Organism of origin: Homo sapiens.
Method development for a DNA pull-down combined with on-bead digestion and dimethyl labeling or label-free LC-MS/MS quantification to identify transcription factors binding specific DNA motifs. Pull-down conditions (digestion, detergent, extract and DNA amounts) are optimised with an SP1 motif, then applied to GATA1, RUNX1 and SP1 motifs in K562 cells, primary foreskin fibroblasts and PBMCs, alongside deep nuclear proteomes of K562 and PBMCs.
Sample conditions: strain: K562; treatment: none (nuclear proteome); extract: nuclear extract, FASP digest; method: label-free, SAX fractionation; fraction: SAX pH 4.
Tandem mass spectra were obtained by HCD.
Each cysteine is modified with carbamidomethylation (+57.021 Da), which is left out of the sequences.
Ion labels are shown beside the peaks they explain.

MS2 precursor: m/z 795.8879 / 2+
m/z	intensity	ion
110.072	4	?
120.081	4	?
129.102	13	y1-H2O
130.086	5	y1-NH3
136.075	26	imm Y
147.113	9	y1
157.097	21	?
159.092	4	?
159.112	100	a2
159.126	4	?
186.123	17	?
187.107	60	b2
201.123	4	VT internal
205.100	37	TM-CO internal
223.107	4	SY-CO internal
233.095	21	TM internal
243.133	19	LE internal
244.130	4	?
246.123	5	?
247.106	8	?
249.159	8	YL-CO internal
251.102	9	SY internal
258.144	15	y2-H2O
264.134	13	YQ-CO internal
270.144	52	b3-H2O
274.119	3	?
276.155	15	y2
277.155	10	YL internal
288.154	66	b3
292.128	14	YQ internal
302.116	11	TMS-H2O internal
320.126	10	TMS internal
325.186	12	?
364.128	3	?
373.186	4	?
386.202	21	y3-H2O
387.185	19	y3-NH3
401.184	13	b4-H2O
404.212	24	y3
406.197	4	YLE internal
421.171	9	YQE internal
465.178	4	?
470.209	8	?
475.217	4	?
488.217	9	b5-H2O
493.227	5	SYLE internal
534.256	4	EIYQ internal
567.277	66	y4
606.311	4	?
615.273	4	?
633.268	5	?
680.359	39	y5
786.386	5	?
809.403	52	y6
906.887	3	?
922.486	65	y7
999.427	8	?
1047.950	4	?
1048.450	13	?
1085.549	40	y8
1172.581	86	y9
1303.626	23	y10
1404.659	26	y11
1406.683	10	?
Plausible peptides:
#1 SVTMSYLEIYQEK | confident
Modified residues: none
Monoisotopic mass: 1589.7647 Da
Precursor error: -2.2 ppm
Share of listed intensity explained: 86%
Backbone bonds with an ion: 11 of 12
Source protein: Kinesin-like protein KIF22 (KIF22, Q14807)
Location: 171-183
Taxon: Homo sapiens
Residues whose order the peaks leave open: S1-V2